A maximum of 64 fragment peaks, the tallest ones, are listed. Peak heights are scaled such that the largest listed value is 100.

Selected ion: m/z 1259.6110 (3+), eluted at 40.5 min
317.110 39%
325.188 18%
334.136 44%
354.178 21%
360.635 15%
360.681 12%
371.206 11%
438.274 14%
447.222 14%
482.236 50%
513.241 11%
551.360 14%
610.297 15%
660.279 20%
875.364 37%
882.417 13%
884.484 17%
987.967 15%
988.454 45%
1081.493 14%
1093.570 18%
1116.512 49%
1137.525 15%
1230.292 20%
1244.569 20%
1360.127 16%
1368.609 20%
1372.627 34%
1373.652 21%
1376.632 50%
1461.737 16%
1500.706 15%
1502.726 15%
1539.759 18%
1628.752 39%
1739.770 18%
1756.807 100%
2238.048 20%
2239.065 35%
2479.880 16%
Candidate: HGSTNYSQLQQQQQQPQQQPQQQSSPQVIISNN (high)
Elemental formula: C156H246N52O58
Calculated monoisotopic mass: 3775.7899 Da
Mass error: +5.6 ppm
Intensity explained: 71%
Cleavages seen: 14 of 32
From protein: PH domain-containing protein DDB_G0275795 (DDB_G0275795, Q1ZXL0)
Residues: 423-455
Taxon: Dictyostelium discoideum
Observed mass: 3775.811 Da
Stretches of unproven order: H1-Y6, S7-Q8, P16-Q19, P20-Q23, P26-I29, S31-N33
Fragment annotation:
- b15, 1756.81
- int QQQP, 482.24
- b10, 1116.51
- b9, 988.45
- y3, 334.14
- y3-NH3, 317.11
- b14, 1628.75
- b8, 875.36
- b19 M+1, 2239.07
- b12, 1372.63
- int QQP, 354.18
- b11, 1244.57
- b6, 660.28
- b19, 2238.05
- y14, 1539.76
- int PQV, 325.19
- b15-NH3, 1739.77
- y8, 884.48
- b23²⁺, 1360.13
- b13, 1500.71
- int PQVII, 551.36
- y4, 447.22
- int PQVI, 438.27
- int QQQQ, 513.24

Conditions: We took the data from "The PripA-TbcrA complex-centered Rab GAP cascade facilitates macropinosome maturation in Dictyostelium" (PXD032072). Sample source (organism): Dictyostelium discoideum. The digest was prepared with trypsin. MS/MS on Q Exactive, fragmentation by HCD.